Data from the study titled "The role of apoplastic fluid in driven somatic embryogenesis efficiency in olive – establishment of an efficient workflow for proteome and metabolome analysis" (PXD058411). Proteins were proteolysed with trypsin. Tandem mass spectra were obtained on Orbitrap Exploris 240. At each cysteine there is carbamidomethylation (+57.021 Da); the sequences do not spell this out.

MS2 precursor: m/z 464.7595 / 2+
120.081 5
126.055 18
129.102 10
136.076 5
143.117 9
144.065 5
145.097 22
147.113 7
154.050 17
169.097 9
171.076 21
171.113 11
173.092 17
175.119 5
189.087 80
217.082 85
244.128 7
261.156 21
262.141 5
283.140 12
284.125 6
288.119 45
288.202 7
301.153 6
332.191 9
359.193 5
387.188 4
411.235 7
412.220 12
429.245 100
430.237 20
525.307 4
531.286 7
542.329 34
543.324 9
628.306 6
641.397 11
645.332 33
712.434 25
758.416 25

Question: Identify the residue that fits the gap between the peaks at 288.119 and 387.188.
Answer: They sit 99.069 apart, and that matches valine (V) (residue mass 99.068).

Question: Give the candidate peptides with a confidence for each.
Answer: SEAVLPANK [99%]

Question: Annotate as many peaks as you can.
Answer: y1-H2O at 129.102, AV-CO internal at 143.117, y1 at 147.113, PA internal at 169.097, AV internal at 171.113, a2 at 189.087, b2 at 217.082, y2-NH3 at 244.128, y2 at 261.156, PAN internal at 283.140, b3 at 288.119, y3 at 332.191, a4 at 359.193, b4 at 387.188, y4-H2O at 411.235, y4-NH3 at 412.220, y4 at 429.245, y5-NH3 at 525.307, y5 at 542.329, y6 at 641.397, y7 at 712.434

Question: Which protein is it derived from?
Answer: Gnk2-homologous domain-containing protein (OLEA9_A061082, A0A8S0PDB5), residues 162 to 170 (shared; other genes: 1).